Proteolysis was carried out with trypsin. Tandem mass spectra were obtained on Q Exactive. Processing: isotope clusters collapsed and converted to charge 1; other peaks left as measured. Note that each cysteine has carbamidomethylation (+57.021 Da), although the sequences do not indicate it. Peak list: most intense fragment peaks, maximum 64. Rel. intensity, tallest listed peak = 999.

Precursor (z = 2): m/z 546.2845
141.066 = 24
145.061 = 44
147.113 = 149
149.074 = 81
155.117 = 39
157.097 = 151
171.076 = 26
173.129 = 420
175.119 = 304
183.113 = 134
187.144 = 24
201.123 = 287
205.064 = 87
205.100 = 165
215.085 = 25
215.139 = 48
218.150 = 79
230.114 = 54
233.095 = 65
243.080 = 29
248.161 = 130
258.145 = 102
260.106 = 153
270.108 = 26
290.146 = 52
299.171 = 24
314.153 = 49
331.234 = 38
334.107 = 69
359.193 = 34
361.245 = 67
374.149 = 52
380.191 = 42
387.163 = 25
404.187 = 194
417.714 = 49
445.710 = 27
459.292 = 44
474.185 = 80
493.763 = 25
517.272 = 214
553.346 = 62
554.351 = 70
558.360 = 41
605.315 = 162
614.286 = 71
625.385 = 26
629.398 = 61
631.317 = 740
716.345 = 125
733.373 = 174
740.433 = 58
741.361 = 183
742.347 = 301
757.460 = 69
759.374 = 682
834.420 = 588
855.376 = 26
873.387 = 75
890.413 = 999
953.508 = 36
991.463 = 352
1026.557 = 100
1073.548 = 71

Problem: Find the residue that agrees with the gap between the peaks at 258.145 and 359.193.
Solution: The difference is 101.048, which corresponds to threonine (T), residue mass 101.048.

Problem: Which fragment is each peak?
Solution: b(2) at 145.061; y(1) at 147.113; y(2) at 248.161; b(3) at 258.145; b(4) at 359.193; y(3) at 361.245; y(7)++ at 417.714; y(9)-H2O++ at 493.763; y(5) at 605.315; y(6)-NH3 at 716.345; y(6) at 733.373; y(7) at 834.420

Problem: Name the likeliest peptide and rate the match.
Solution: SGLTQDEITK [0.99]

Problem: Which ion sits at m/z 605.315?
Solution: Ion: y(5). m/z: 605.315. Corresponds to the last 5 residues (DEITK), charge 1+.